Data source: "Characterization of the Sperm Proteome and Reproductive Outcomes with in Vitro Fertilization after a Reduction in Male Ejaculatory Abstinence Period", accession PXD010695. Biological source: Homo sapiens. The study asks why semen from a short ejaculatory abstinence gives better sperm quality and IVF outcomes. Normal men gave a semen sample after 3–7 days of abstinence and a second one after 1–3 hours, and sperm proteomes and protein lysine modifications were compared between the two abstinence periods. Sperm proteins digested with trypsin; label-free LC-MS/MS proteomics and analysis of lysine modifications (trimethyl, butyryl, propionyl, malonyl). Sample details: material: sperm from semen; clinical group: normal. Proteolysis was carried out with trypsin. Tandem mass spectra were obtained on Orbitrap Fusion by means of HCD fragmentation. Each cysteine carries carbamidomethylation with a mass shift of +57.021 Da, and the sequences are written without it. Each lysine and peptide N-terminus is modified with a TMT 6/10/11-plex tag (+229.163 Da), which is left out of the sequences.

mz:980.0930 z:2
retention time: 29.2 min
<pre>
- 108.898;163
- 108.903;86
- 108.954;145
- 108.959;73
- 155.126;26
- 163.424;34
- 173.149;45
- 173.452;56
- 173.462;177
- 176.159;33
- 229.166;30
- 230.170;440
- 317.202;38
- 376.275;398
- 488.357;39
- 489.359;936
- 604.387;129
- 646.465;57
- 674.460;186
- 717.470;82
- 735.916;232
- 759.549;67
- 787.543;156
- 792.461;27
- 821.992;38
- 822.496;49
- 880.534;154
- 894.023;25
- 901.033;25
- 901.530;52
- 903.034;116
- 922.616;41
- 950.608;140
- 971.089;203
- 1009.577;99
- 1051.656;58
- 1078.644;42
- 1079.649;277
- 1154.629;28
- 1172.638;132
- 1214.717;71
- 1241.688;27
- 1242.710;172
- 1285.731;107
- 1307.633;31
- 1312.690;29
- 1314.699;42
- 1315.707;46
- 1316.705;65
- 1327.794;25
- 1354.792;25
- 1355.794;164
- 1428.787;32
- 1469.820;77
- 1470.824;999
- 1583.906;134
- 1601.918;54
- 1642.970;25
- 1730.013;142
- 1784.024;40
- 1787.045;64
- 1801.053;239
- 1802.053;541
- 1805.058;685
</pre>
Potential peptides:
1. SKLYEYLDIK, confident
PTMs: only the fixed ones
Chemical formula: C84[13C]12H154N15[15N]3O24
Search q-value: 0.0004
Protein match: Sperm equatorial segment protein 1 (SPESP1, Q6UW49)
Protein's organism: Homo sapiens
Neutral mass: 1958.171 Da
Stretches of unproven order: none
Labelled peaks:
<pre>
- 108.898;163 ?
- 108.903;86 ?
- 108.954;145 ?
- 108.959;73 ?
- 155.126;26 ?
- 163.424;34 ?
- 173.149;45 ?
- 173.452;56 ?
- 173.462;177 ?
- 176.159;33 ?
- 229.166;30 ?
- 230.170;440 intact tag
- 317.202;38 b1
- 376.275;398 y1
- 488.357;39 ?
- 489.359;936 y2
- 604.387;129 y3
- 646.465;57 a2
- 674.460;186 b2
- 717.470;82 y4
- 735.916;232 b8++
- 759.549;67 a3
- 787.543;156 b3
- 792.461;27 b9++
- 821.992;38 y9++
- 822.496;49 y9++ isotope
- 880.534;154 y5
- 894.023;25 ?
- 901.033;25 ?
- 901.530;52 ?
- 903.034;116 ?
- 922.616;41 a4
- 950.608;140 b4
- 971.089;203 precursor-H2O++
- 1009.577;99 y6
- 1051.656;58 a5
- 1078.644;42 ?
- 1079.649;277 b5
- 1154.629;28 y7-H2O
- 1172.638;132 y7
- 1214.717;71 a6
- 1241.688;27 ?
- 1242.710;172 b6
- 1285.731;107 y8
- 1307.633;31 ?
- 1312.690;29 ?
- 1314.699;42 ?
- 1315.707;46 ?
- 1316.705;65 ?
- 1327.794;25 a7
- 1354.792;25 ?
- 1355.794;164 b7
- 1428.787;32 ?
- 1469.820;77 ?
- 1470.824;999 b8
- 1583.906;134 b9
- 1601.918;54 ?
- 1642.970;25 y9
- 1730.013;142 ?
- 1784.024;40 ?
- 1787.045;64 ?
- 1801.053;239 ?
- 1802.053;541 ?
- 1805.058;685 ?
</pre>